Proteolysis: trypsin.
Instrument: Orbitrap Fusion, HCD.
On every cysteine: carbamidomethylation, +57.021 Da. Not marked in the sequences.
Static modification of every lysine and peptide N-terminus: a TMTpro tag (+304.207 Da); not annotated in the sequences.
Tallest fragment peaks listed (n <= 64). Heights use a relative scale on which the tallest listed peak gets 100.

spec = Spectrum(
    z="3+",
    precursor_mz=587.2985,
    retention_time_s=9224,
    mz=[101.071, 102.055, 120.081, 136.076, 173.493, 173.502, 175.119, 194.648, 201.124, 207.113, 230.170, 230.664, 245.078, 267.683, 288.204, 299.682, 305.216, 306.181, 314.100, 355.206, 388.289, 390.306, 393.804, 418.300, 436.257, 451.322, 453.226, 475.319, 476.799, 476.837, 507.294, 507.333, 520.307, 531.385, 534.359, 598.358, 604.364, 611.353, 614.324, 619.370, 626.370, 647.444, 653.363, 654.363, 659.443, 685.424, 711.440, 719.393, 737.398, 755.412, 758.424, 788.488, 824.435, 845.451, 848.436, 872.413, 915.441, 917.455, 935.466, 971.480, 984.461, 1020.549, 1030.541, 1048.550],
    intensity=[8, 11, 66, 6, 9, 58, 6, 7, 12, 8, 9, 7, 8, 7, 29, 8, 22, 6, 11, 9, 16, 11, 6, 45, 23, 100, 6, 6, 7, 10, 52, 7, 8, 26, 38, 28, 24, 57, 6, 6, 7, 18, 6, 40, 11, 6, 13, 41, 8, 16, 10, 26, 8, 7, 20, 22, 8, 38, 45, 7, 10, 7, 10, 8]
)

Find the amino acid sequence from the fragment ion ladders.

The uncharged mass of the precursor at m/z 587.2985 (3+) is 1758.874 Da.

y ladder from the C-terminus, baseline water + proton = 19.018:
y1 451.322: +432.304 = K(+304.21)
y2 611.353: +160.031 = C(+57.02)
y3 758.424: +147.071 = F
y4 845.451: +87.027 = S
Last y ion to whole peptide (MH+): 914.43 = a stretch that the mass alone does not identify

b ions, from the N-terminus, starting at a proton (1.007):
b1 436.257: +435.250 = M with the terminal +304.21
b2 507.294: +71.037 = A
b3 654.363: +147.069 = F
b4 755.412: +101.049 = T
b5 915.441: +160.029 = C(+57.02)

The matching sequence is MAFTCSFCK, which has a calculated mass of 1758.875 Da.

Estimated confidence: very strong
Annotated peaks: 120.081: imm. F | 305.216: intact tag | 306.181: y2++ | 436.257: b1 | 451.322: y1 | 507.294: b2 | 611.353: y2 | 626.370: a3 | 654.363: b3 | 737.398: b4-H2O | 755.412: b4 | 758.424: y3 | 845.451: y4 | 915.441: b5 | 984.461: b6-H2O